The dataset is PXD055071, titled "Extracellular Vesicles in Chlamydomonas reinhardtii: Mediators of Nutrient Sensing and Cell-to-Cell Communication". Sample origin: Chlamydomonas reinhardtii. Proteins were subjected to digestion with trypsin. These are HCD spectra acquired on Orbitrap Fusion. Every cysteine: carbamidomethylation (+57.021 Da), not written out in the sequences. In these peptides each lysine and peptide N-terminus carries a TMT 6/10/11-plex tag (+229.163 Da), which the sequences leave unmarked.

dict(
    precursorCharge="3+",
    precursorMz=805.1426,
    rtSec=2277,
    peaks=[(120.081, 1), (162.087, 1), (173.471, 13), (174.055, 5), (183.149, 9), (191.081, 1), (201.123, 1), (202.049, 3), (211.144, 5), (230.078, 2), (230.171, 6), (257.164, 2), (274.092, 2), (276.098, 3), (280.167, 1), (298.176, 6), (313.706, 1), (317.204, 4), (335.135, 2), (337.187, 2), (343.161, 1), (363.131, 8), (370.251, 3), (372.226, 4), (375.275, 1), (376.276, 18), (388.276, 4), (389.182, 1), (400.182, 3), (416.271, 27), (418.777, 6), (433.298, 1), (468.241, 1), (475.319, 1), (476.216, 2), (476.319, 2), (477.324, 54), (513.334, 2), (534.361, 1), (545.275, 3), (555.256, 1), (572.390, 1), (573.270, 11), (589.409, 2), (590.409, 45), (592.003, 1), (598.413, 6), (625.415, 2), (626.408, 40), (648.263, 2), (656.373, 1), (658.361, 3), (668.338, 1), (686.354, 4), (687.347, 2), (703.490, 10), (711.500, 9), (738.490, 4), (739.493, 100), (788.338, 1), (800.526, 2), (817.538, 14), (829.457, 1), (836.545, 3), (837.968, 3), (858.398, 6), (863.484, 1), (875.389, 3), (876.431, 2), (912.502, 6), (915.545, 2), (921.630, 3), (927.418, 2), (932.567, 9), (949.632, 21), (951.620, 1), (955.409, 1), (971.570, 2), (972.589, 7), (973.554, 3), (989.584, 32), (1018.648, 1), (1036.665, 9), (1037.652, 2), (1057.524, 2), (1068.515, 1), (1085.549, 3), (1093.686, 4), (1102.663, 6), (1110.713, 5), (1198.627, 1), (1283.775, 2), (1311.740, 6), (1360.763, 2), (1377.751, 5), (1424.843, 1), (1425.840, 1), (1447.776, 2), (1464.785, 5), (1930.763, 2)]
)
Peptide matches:
1) SVPILPISGW[Dioxidation]LGDNLITK (90%)
PTMs: dioxidation on W10 | Precursor error: +1.1 ppm | Stretches of unproven order: none
Ion assignments:
183.149 PI-CO internal
201.123 IS internal
211.144 PI internal
230.078 DN internal
230.171 whole tag
276.098 GW[Dioxidation] internal
280.167 PIS-H2O internal
298.176 PIS internal
317.204 b1
343.161 DNL internal
363.131 SGW[Dioxidation] internal
376.276 y1
388.276 a2
389.182 GW[Dioxidation]L internal
400.182 LGDN internal
416.271 b2
476.216 ISGW[Dioxidation] internal
477.324 y2
513.334 b3
572.390 y3-H2O
573.270 PISGW[Dioxidation] internal
590.409 y3
598.413 a4
626.408 b4
686.354 PISGW[Dioxidation]L internal
703.490 y4
711.500 a5
739.493 b5
817.538 y5
829.457 y13-NH3++
836.545 b6
837.968 y13++
915.545 y6-NH3
921.630 a7
932.567 y6
949.632 b7
971.570 y7-H2O
989.584 y7
1018.648 b8-H2O
1036.665 b8
1093.686 b9
1102.663 y8
1311.740 b10
1377.751 y10
1424.843 b11
1425.840 b11 isotope
1447.776 y11-NH3
1464.785 y11